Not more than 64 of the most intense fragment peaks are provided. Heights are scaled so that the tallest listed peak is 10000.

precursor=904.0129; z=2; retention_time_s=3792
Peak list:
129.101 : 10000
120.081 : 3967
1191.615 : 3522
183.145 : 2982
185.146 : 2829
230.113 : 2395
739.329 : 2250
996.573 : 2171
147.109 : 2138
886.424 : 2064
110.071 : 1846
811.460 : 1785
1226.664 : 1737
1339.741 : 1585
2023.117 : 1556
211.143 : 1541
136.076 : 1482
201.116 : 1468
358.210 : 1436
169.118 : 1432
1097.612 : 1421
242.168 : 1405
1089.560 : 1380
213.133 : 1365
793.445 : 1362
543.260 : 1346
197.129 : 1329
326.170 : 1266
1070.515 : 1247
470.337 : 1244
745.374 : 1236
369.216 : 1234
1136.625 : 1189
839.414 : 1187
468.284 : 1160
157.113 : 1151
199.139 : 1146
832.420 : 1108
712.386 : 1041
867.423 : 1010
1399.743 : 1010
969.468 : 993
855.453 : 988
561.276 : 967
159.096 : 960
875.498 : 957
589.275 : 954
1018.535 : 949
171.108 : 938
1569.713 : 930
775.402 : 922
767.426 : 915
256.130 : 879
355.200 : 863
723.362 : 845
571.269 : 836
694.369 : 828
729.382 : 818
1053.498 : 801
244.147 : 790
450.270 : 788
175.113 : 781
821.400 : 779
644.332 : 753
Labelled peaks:
- b2+, 197.129
- y2+, 230.113
- b4+, 355.200
- y3+, 358.210
- y8++, 450.270
- b5+, 468.284
- b8-H2O+, 793.445
- b8+, 811.460
- y9+, 996.573
- y10+, 1097.612
- b11+, 1136.625
- y11+, 1226.664
- y12+, 1339.741
Top hit: VPASLLETPIDLSLKPN
Probability correct: 99%
Formula: C82H139N19O26; Theoretical neutral mass: 1806.0139 Da; Intensity explained: 20%; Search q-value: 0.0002; Specificity: one end was not made by the enzyme

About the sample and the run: The protease used was trypsin.